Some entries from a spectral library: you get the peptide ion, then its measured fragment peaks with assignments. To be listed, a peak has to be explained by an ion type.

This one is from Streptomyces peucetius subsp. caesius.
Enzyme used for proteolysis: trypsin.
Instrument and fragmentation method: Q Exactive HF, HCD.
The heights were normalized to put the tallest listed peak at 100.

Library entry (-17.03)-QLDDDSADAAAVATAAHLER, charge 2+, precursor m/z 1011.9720
175.12 19 y1
197.13 10 a2
225.12 12 b2
231.06 12 int. DD
274.10 8 int. DSA
304.16 12 y2
340.15 22 b3
346.09 20 int. DDD
417.24 13 y3
455.18 28 b4
552.19 10 b5-H2O
554.31 30 y4
570.20 45 b5
625.34 18 y5
639.22 40 b6-H2O
657.23 49 b6
696.38 24 y6
710.27 33 b7-H2O
797.42 41 y7
825.29 17 b8-H2O
843.30 16 b8
868.46 100 y8
914.34 22 b9
967.54 54 y9
985.37 13 b10
1038.57 96 y10
1109.60 61 y11
1180.65 45 y12
1295.67 42 y13
1366.71 19 y14
1453.74 8 y15
Conf.: near certain